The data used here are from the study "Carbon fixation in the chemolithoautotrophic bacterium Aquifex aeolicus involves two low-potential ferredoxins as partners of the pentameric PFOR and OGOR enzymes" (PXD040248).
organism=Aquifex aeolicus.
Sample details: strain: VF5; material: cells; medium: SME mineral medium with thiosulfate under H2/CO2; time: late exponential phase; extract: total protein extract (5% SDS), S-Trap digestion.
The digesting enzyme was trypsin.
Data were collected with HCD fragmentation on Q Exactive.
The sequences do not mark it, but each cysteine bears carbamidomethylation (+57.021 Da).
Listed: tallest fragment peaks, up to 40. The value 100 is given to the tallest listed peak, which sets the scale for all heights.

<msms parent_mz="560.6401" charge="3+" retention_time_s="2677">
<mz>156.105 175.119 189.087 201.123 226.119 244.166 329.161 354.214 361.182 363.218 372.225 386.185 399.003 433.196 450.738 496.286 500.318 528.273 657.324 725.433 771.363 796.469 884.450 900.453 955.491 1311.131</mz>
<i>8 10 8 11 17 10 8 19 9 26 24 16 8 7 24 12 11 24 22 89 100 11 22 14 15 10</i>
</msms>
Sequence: REEIENLAPQKPQK
Est. probability: 0.99
PTMs: none
Matched intensity: 76%
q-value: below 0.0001
Taxon: Aquifex aeolicus
Interpreted peaks: 226.119 = internal-PQ, 329.161 = b5++, 354.214 = y3-H2O, 363.218 = y6++, 372.225 = y3, 386.185 = b6++, 500.318 = y4, 528.273 = b4, 657.324 = b5, 725.433 = y6, 771.363 = b6, 796.469 = y7, 884.450 = b7, 955.491 = b8